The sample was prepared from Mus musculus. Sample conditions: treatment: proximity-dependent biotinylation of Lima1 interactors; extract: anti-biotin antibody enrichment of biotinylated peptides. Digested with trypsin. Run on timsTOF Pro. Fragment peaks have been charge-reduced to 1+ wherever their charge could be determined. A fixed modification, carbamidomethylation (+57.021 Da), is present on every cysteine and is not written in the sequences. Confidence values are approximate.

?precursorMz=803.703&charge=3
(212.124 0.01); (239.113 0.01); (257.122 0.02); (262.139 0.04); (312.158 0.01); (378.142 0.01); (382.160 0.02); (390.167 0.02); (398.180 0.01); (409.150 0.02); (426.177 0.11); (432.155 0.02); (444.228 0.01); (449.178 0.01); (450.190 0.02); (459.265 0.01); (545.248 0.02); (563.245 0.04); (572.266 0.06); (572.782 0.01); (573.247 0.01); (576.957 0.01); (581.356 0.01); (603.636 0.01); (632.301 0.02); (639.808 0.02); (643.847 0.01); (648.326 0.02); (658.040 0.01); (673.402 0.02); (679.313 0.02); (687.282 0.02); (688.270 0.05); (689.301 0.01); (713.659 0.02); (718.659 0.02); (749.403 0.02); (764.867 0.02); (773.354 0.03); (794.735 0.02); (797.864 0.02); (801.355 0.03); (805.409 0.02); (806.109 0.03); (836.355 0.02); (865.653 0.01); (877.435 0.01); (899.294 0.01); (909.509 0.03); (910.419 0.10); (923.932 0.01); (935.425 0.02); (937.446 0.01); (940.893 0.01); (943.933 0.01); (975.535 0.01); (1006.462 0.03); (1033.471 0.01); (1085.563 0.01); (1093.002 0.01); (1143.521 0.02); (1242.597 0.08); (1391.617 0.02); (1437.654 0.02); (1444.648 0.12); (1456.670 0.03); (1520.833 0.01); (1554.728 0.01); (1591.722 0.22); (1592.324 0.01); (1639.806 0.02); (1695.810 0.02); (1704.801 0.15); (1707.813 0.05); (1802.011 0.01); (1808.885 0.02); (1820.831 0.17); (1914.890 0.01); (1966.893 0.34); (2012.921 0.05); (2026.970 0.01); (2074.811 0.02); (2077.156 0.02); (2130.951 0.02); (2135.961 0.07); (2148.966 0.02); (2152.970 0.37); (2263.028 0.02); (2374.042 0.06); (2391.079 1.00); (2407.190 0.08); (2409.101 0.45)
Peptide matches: {"QQWFDLFSDVHAVCLWDDK": "99%"}
Calculated monoisotopic mass: 2408.0896 Da
Matched intensity: 52%
Cleavages seen: 14 of 18
Protein: Cullin-5 (Cul5, Q9D5V5)
Protein positions: 38-56
Taxon: Mus musculus
Peak labels:
b2-H2O+ 239.113
b2+ 257.122
y2+ 262.139
b3-NH3+ 426.177
internal AVCL 444.228
internal WFD 449.178
y4+ 563.245
y9++ 572.266
b4-NH3+ 573.247
y11++ 679.313
b5-H2O+ 687.282
b5-NH3+ 688.270
b6-NH3+ 801.355
y6+ 836.355
y15++ 910.419
b15++ 923.932
y7+ 935.425
y8+ 1006.462
y9+ 1143.521
y10+ 1242.597
y12+ 1444.648
b12-H2O+ 1456.670
y13+ 1591.722
y14+ 1704.801
y16+ 1966.893
b17-NH3+ 2130.951
y17-NH3+ 2135.961
y17+ 2152.970
prec+ 2409.101